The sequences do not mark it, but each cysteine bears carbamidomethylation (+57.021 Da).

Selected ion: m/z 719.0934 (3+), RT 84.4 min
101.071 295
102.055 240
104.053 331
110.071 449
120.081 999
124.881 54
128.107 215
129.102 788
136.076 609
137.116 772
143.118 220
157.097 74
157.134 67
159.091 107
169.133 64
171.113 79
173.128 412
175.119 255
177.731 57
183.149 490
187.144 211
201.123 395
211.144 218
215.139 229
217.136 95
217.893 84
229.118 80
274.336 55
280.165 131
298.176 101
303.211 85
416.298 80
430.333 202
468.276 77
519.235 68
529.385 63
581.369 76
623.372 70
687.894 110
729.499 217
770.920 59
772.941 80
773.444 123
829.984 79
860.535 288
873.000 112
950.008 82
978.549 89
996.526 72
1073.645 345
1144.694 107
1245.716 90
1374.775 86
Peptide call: VTPLSLGIETAGGVMTVLIKR (99%)
Molecular formula: C96H171N25O28S | Precursor mass error: +6.4 ppm | Cleavages seen: 14 of 20 | Source protein: Heat shock cognate 71 kDa protein (HSPA8, P11142) | Species: Homo sapiens | Neutral mass: 2154.258 Da | Order not fixed by the main ion series: V1-T2, S5-L6, G7-I8, G12-V14, T16-V17
Labelled peaks:
ion	m/z
immonium E	102.055
immonium M	104.053
a2	173.128
y1	175.119
b2	201.123
b3-H2O	280.165
b3	298.176
y2	303.211
y3	416.298
y4	529.385
PLSLGI internal	581.369
y12 2+	623.372
y13 2+	687.894
y6	729.499
y15 2+	772.941
y15 2+ isotope	773.444
y7	860.535
y17 2+	873.000
y10	1073.645
y11	1144.694
y12	1245.716
y13	1374.775

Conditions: Taxon: Homo sapiens. Fragmented using HCD.